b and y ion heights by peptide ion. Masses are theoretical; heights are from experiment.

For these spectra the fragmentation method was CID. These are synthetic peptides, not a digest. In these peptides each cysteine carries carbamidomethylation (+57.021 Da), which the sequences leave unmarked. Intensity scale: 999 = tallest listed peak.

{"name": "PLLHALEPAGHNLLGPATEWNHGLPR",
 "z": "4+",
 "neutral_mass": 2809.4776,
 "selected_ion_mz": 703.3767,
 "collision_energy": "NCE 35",
 "peak_mz": [211.144, 272.172, 290.172, 293.824, 323.208, 324.228, 347.193, 370.521, 385.256, 387.729, 394.200, 417.560, 426.551, 436.255, 440.233, 442.277, 445.558, 455.254, 461.287, 471.774, 483.253, 492.949, 500.285, 504.754, 511.956, 532.324, 544.307, 555.278, 558.962, 568.814, 579.336, 601.669, 604.648, 623.655, 625.836, 639.323, 644.683, 645.408, 647.334, 667.834, 679.685, 682.378, 693.379, 724.376, 738.920, 760.394, 767.430, 774.451, 784.073, 790.410, 809.417, 815.957, 829.760, 837.939, 847.112, 851.475, 867.454, 871.504, 879.458, 879.463, 905.149, 934.979, 942.541, 966.521, 970.498, 999.562, 1008.501, 1019.024, 1083.546, 1109.549, 1116.582, 1136.621, 1140.088, 1175.606, 1213.622, 1244.136, 1277.639, 1334.660, 1363.748, 1560.828, 1811.930],
 "relInt": [49, 74, 10, 23, 3, 103, 62, 25, 57, 59, 3, 7, 15, 20, 113, 242, 12, 5, 105, 33, 22, 15, 21, 71, 81, 156, 21, 139, 25, 154, 189, 28, 152, 204, 539, 354, 18, 183, 146, 892, 999, 740, 333, 421, 379, 360, 135, 356, 486, 84, 100, 6, 754, 283, 234, 146, 193, 124, 130, 130, 118, 92, 145, 122, 44, 118, 42, 219, 65, 61, 74, 29, 61, 63, 8, 7, 45, 40, 6, 7, 7],
 "ion": ["b2", "y2", "y5^2", "y7^3", "b6^2", "b3", "y6^2", "y9^3", "y3", "b7^2", "y10^3", "b12^3", "y11^3", "b8^2", "y7^2", "y4", "y12^3", "b13^3", "b4", "b9^2", "y13^3", "b14^3", "b10^2", "y8^2", "b15^3", "b5", "b16^3", "y9^2", "y15^3", "b11^2", "y5", "b18^3", "y16^3", "y17^3", "b12^2", "y11^2", "b19^3", "b6", "y18^3", "y12^2", "y19^3", "b13^2", "y6", "y13^2", "b14^2", "y21^3", "b15^2", "b7", "y22^3", "b22^3", "b23^3", "b16^2", "y23^3", "y15^2", "b24^3", "b17^2", "y24^3", "b8", "y7", "b25^3", "y25^3", "y17^2", "b9", "b19^2", "y18^2", "b10", "y8", "y19^2", "y20^2", "y9", "b21^2", "b11", "y21^2", "y22^2", "b23^2", "y23^2", "y11", "y12", "b13", "y14", "y16"]}

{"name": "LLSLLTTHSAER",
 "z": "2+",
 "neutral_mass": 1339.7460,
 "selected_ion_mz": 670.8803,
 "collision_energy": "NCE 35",
 "peak_mz": [227.175, 304.162, 314.207, 350.672, 375.199, 401.196, 427.292, 440.269, 457.738, 462.231, 514.280, 519.303, 540.376, 557.796, 583.824, 599.290, 614.338, 641.423, 700.337, 742.471, 801.385, 879.530, 914.469, 966.562, 1027.553, 1037.599, 1114.585, 1166.642, 1227.669],
 "relInt": [56, 17, 141, 9, 47, 33, 100, 2, 87, 247, 147, 4, 79, 559, 21, 352, 176, 28, 401, 10, 999, 73, 499, 32, 84, 15, 263, 64, 3],
 "ion": ["b2", "y2", "b3", "y6^2", "y3", "y7^2", "b4", "b8^2", "y8^2", "y4", "y9^2", "b10^2", "b5", "y10^2", "b11^2", "y5", "y11^2", "b6", "y6", "b7", "y7", "b8", "y8", "b9", "y9", "b10", "y10", "b11", "y11"]}

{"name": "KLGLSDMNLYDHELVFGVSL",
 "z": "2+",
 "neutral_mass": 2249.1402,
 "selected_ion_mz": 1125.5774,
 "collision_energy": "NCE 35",
 "peak_mz": [318.202, 375.224, 412.292, 499.324, 522.292, 558.290, 568.294, 614.351, 621.361, 694.337, 696.364, 734.445, 745.391, 753.385, 758.859, 815.401, 859.434, 863.487, 864.935, 876.419, 919.935, 938.469, 966.980, 972.518, 976.477, 1000.546, 1004.988, 1016.514, 1060.030, 1061.530, 1115.573, 1135.582, 1250.609, 1278.636, 1387.667, 1391.721, 1505.763, 1516.710, 1629.794, 1636.804, 1728.863, 1751.831, 1838.863, 1875.931, 1932.952, 1951.947],
 "relInt": [1, 8, 6, 6, 45, 2, 4, 32, 11, 9, 3, 10, 20, 2, 54, 67, 26, 9, 236, 5, 4, 321, 283, 51, 16, 63, 5, 999, 309, 26, 16, 22, 83, 26, 37, 14, 17, 50, 76, 40, 179, 10, 13, 9, 1, 4],
 "ion": ["y3", "y4", "b4", "b5", "y5", "y10^2", "b10^2", "b6", "y6", "b12^2", "y12^2", "y7", "b7", "y13^2", "b13^2", "b14^2", "b8", "y8", "b15^2", "y15^2", "y16^2", "b16^2", "b17^2", "b9", "y17^2", "y9", "y18^2", "b18^2", "b19^2", "y19^2", "y10", "b10", "b11", "y11", "b12", "y12", "y13", "b13", "b14", "y14", "b15", "y15", "y16", "b16", "b17", "y17"]}

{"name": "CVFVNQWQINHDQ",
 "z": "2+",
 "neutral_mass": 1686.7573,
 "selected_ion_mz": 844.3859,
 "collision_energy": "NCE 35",
 "peak_mz": [260.106, 262.103, 399.162, 407.175, 470.717, 506.243, 513.205, 591.768, 620.286, 626.289, 641.302, 714.836, 748.345, 754.348, 764.371, 771.351, 934.424, 940.427, 1062.483, 1068.486, 1175.567, 1182.529, 1281.597, 1289.609, 1426.668, 1428.666, 1541.695],
 "relInt": [129, 24, 130, 560, 27, 278, 479, 66, 152, 600, 59, 379, 253, 478, 87, 329, 221, 582, 265, 221, 267, 999, 317, 61, 52, 376, 34],
 "ion": ["b2", "y2", "y3", "b3", "y7^2", "b4", "y4", "y9^2", "b5", "y5", "y10^2", "y11^2", "b6", "y6", "y12^2", "b12^2", "b7", "y7", "b8", "y8", "b9", "y9", "y10", "b10", "b11", "y11", "b12"]}

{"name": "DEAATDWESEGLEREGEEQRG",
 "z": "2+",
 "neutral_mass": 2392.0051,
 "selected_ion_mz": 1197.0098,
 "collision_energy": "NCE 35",
 "peak_mz": [360.199, 387.151, 488.199, 489.242, 603.226, 618.284, 630.302, 675.306, 694.824, 738.340, 789.305, 795.339, 802.861, 804.348, 888.371, 895.901, 918.348, 953.414, 960.449, 1003.938, 1005.380, 1017.414, 1039.457, 1074.975, 1081.443, 1089.492, 1134.422, 1139.496, 1159.494, 1191.444, 1202.576, 1259.597, 1304.528, 1388.640, 1433.570, 1475.672, 1589.671, 1604.715, 1718.714, 1775.735, 1790.794, 1904.778, 1905.821],
 "relInt": [52, 4, 4, 46, 13, 8, 132, 126, 15, 249, 12, 5, 15, 59, 33, 931, 30, 51, 92, 17, 6, 2, 33, 344, 2, 12, 15, 999, 66, 1, 2, 115, 5, 4, 14, 24, 16, 5, 41, 7, 12, 28, 26],
 "ion": ["y3", "b4", "b5", "y4", "b6", "y5", "y11^2", "y6", "y12^2", "y13^2", "b7", "b14^2", "y14^2", "y7", "b16^2", "y15^2", "b8", "y16^2", "y8", "y17^2", "b9", "b18^2", "y18^2", "y19^2", "b19^2", "y9", "b10", "y20^2", "b20^2", "b11", "y10", "y11", "b12", "y12", "b13", "y13", "b14", "y14", "b15", "b16", "y15", "b17", "y16"]}

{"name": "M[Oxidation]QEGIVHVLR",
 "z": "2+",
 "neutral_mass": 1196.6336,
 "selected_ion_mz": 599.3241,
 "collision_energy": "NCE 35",
 "peak_mz": [175.119, 276.101, 288.203, 312.203, 387.271, 397.256, 405.144, 406.192, 461.777, 462.165, 512.268, 524.330, 575.249, 623.399, 674.318, 736.483, 793.504, 811.377, 910.445, 922.547, 1023.529, 1050.605],
 "relInt": [94, 278, 245, 139, 364, 58, 380, 74, 183, 183, 67, 962, 313, 966, 191, 154, 999, 215, 237, 785, 199, 140],
 "ion": ["y1", "b2", "y2", "y5^2", "y3", "y7^2", "b3", "b7^2", "y8^2", "b4", "b9^2", "y4", "b5", "y5", "b6", "y6", "y7", "b7", "b8", "y8", "b9", "y9"]}

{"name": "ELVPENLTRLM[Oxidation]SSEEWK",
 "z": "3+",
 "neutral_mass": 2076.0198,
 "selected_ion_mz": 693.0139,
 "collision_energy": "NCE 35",
 "peak_mz": [243.134, 296.142, 333.192, 342.202, 383.174, 439.255, 456.692, 462.235, 513.234, 526.790, 568.298, 583.332, 591.277, 591.285, 641.808, 678.309, 682.341, 698.350, 700.366, 755.372, 765.341, 795.425, 819.893, 868.420, 872.925, 896.472, 912.377, 917.954, 965.964, 974.496, 1025.461, 1052.573, 1312.693],
 "relInt": [43, 33, 14, 52, 4, 2, 3, 7, 9, 6, 6, 10, 41, 41, 31, 22, 6, 2, 2, 36, 20, 15, 12, 999, 13, 7, 18, 68, 11, 6, 15, 2, 1],
 "ion": ["b2", "y4^2", "y2", "b3", "y6^2", "b4", "y7^2", "y3", "y8^2", "b9^2", "b5", "b10^2", "y4", "y9^2", "y10^2", "y5", "b6", "y11^2", "b12^2", "y12^2", "y6", "b7", "y13^2", "y14^2", "b15^2", "b8", "y7", "y15^2", "b16^2", "y16^2", "y8", "b9", "b11"]}

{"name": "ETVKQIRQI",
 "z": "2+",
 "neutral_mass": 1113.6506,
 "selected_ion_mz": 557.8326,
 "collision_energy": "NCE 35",
 "peak_mz": [231.098, 260.160, 265.176, 329.206, 330.166, 393.253, 416.262, 428.256, 442.787, 458.261, 492.285, 493.311, 529.346, 586.320, 657.404, 699.404, 785.499, 855.505, 884.568, 983.563, 985.615],
 "relInt": [28, 35, 1, 20, 30, 296, 401, 70, 314, 35, 573, 334, 564, 49, 999, 68, 355, 99, 83, 10, 2],
 "ion": ["b2", "y2", "y4^2", "y5^2", "b3", "y6^2", "y3", "b7^2", "y7^2", "b4", "b8^2", "y8^2", "y4", "b5", "y5", "b6", "y6", "b7", "y7", "b8", "y8"]}